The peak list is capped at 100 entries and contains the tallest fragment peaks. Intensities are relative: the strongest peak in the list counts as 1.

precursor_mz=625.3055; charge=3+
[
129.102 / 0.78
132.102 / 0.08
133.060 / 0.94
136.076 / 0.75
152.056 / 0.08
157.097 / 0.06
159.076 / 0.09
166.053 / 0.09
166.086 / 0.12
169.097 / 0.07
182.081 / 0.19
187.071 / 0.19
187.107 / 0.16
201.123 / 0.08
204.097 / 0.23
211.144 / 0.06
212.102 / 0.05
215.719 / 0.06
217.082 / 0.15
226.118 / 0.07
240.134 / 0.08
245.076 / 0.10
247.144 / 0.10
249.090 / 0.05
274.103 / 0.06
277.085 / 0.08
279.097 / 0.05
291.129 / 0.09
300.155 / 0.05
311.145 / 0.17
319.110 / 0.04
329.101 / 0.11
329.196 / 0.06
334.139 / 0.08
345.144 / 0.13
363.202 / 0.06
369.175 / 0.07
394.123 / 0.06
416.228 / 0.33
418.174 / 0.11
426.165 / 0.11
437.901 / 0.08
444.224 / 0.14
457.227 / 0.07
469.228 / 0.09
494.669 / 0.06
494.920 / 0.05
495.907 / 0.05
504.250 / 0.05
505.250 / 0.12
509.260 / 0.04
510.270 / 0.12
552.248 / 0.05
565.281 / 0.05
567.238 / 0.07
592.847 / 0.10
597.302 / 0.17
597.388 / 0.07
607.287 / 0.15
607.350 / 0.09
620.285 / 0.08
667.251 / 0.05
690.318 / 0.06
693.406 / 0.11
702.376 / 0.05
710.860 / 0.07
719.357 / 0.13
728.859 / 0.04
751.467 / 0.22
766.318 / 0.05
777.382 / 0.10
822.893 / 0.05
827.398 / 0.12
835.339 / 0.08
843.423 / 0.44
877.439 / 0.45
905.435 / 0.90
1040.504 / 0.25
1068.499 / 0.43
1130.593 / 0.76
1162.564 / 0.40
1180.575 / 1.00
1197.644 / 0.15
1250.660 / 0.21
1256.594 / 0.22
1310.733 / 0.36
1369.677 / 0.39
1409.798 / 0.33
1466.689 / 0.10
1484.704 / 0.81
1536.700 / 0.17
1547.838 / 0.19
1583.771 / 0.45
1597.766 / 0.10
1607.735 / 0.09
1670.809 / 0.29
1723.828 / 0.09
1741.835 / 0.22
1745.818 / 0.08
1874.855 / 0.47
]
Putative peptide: M[Oxidation]EKFKDKDFALDVSAN, probability 99%
Formula: C82H128N20O28S; Intensity explained: 25%; Bonds covered: 8 of 15; Species: Homo sapiens; Order taken from the database: M1-E2, K3-F4, K5-A10
Ion assignments: 133.060 -> y1, 204.097 -> y2, 291.129 -> y3, 277.085 -> b2, 552.248 -> b4, 1256.594 -> b10, 1369.677 -> b11, 1484.704 -> b12, 1583.771 -> b13, 1670.809 -> b14, 1741.835 -> b15, 187.071 -> y2-NH3, 274.103 -> y3-NH3, 620.285 -> b10-NH3^2, 1466.689 -> b12-H2O, 827.398 -> b14-NH3^2, 1723.828 -> b15-H2O, 249.090 -> a2, 300.155 -> internal-ALD, 334.139 -> internal-DFA

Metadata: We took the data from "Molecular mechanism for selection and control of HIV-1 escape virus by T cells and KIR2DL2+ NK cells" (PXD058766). Species in the dataset: Homo sapiens and Human immunodeficiency virus 1. Sample details: strain: CD4.221-C*12:02; material: B lymphoblastoid cells; treatment: HIV-1 NL4-3 infection; genotype: virus wild type; time: 3 days post infection; extract: HLA class I peptides (W6/32 immunoprecipitation); fraction: odd fraction pool. Was there a digestion step? No, the peptides were measured without protease treatment. Instrument | Q Exactive HF.